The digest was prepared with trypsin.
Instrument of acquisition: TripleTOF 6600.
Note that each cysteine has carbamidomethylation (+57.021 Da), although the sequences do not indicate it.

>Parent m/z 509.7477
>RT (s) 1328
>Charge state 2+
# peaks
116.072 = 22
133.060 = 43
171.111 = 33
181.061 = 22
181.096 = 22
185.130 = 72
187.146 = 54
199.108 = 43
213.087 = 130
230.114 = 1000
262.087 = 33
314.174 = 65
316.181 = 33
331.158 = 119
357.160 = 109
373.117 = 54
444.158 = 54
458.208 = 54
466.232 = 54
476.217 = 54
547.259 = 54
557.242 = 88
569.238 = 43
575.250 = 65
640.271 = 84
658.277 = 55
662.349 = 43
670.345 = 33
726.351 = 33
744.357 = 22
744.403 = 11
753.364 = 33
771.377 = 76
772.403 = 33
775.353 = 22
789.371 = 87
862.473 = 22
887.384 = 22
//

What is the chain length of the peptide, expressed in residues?
A total of 9 residues.

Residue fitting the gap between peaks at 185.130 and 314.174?
A difference of 129.044 is observed; it matches glutamate (E), residue mass 129.043.

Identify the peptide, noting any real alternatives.
IAECTLTPN
Posterior probability: 99%
Also possible: none close

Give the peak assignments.
ion	m/z
y1	133.060
y2	230.114
y3	331.158
b2	185.130
b3	314.174
b5	575.250
b7	789.371
y2-17	213.087
y8-18	887.384
b5-18	557.242
b7-18	771.377
a5	547.259
internal-TP-18	181.096
internal-TP	199.108
internal-CT	262.087
internal-CTLT	476.217

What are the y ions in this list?
y1, y2 and y3.

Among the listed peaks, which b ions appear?
b2, b3, b5 and b7.